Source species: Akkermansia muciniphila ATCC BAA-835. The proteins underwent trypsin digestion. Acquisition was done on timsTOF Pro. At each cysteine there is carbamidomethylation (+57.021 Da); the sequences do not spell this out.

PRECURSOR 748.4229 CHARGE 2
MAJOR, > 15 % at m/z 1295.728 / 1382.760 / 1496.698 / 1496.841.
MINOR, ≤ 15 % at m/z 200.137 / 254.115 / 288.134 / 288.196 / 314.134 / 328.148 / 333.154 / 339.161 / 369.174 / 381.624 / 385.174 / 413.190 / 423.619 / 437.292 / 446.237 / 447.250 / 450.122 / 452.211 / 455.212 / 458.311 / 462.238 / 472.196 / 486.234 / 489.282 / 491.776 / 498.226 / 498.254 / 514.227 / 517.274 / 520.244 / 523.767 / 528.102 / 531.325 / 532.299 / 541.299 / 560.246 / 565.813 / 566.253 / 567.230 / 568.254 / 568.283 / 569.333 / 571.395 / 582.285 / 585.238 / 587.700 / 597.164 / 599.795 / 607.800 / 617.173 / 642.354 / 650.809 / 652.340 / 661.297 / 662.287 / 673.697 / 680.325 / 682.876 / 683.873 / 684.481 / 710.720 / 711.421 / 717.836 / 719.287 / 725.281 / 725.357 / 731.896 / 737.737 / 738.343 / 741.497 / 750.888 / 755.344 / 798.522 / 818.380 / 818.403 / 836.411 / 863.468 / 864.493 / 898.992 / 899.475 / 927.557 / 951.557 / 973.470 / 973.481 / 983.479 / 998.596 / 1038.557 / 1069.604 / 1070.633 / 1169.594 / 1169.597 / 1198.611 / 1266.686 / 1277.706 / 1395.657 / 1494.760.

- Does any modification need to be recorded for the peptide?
  None to report.

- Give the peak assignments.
  314.13 = internal SPE | 369.17 = internal PEAA | 385.17 = internal SPEA | 458.31 = y4 | 498.25 = b5 | 571.40 = y5 | 680.33 = b7-H2O | 682.88 = y14-H2O++ | 684.48 = y6 | 741.50 = y7 | 755.34 = b8 | 798.52 = y8 | 927.56 = y9 | 998.60 = y10 | 1038.56 = b11 | 1277.71 = y13-H2O | 1295.73 = y13 | 1382.76 = y14

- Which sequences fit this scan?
  ISPEAAEGGLIGLLR, very strong

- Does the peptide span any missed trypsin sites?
  Zero missed sites.